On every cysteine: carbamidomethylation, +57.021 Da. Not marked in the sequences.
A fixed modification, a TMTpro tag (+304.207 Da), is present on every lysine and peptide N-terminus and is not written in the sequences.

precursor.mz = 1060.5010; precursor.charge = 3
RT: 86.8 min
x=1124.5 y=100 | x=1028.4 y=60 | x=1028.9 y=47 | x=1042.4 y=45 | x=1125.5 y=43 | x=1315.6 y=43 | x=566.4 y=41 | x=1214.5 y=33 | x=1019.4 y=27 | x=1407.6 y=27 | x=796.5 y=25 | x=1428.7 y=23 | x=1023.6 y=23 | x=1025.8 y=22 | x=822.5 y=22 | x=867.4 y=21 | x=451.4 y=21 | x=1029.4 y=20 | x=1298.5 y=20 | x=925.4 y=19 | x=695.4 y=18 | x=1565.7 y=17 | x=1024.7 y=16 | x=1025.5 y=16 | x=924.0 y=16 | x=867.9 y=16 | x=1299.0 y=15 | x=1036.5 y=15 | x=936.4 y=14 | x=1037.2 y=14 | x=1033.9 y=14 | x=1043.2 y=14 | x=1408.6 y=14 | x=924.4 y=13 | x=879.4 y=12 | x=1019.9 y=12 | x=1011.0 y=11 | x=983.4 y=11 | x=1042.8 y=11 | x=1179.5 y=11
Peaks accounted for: 451.4 (y1+ +K); 566.4 (y2+ +D); 695.4 (y3+ +E); 796.5 (y4+ +T); 925.4 (y5+ +E); 1214.5 (y7+ +CE); 1315.6 (y8+ +T); 1428.7 (y9+ +L); 1028.4 (y14++); 1179.5 (y18++); 822.5 (b5+); 879.4 (b6+ +G); 936.4 (b7+ +G); 1023.6 (b8+ +S); 1124.5 (b9+ +T); 1407.6 (b11+ +PW); 1565.7 (b13+ +GT); 983.4 (b16++ +WLT); 1036.5 (y6-H2O+); 867.4 (b14-H2O++); 924.0 (b15-H2O++); 1298.5 (y8-NH3+ or b21-H2O++); 1024.7 (b8+ 13C); 1125.5 (b9+ 13C); 1408.6 (b11+ 13C)
First choice: ATNCAGGSTPWGTWLTCEETEDK
Probability: 0.99
Elemental formula: C123[13C]14H209N31[15N]4O47S2
Backbone bonds with an ion: 15 of 22
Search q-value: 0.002
Source protein: Secreted protein (KY5_1819c, A0A291Q5S1)
Protein positions: 168-190
Stretches of unproven order: A1-A5, P10-W11, G12-T13, C17-E18

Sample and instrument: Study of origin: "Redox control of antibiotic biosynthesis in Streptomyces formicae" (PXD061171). The sample was taken from Streptomyces formicae. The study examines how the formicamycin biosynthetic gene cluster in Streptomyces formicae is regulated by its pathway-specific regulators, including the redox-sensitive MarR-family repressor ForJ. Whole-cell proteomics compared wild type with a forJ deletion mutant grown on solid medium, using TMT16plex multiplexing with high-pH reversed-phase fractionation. Digestion of the proteins employed trypsin. Which instrument and fragmentation? Orbitrap Eclipse and CID. Fragments were measured at unit resolution, so match them within 0.5 m/z.